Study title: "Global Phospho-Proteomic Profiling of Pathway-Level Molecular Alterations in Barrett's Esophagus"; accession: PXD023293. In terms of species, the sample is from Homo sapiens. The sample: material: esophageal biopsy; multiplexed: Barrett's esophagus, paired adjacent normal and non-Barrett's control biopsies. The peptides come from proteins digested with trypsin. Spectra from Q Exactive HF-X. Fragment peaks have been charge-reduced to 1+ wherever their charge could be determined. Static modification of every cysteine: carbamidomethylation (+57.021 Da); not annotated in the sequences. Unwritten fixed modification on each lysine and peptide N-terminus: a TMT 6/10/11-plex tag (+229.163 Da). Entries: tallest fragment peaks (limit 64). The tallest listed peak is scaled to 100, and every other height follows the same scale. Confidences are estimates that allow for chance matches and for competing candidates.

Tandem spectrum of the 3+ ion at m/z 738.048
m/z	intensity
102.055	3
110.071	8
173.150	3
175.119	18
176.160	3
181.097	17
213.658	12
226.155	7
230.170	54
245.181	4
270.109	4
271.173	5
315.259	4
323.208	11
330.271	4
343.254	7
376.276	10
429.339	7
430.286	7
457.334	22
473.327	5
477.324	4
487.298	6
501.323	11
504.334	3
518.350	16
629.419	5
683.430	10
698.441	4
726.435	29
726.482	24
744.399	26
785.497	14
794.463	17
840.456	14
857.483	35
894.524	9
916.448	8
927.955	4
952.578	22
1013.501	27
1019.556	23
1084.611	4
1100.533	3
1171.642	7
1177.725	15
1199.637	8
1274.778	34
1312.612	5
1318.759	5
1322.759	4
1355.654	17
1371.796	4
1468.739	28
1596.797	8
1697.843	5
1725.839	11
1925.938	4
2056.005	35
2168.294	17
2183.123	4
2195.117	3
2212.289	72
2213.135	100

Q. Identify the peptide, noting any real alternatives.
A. GWLRDPSASPGDAGEQAIR
Assignment confidence: confident, 99%

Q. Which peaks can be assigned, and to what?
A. 102.055 -> imm. E | 175.119 -> y1 | 230.170 -> intact tag | 270.109 -> PGD internal | 271.173 -> y2-NH3 | 487.298 -> y4 | 744.399 -> y7 | 840.456 -> b5-NH3 | 857.483 -> b5 | 916.448 -> y9 | 1013.501 -> y10 | 1100.533 -> y11 | 1171.642 -> a9 | 1199.637 -> b9 | 1355.654 -> y14 | 1468.739 -> b12 | 1596.797 -> b14 | 1697.843 -> a15 | 1725.839 -> b15 | 1925.938 -> y18

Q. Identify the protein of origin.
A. Vinculin (VCL, P18206), residues 282 to 300.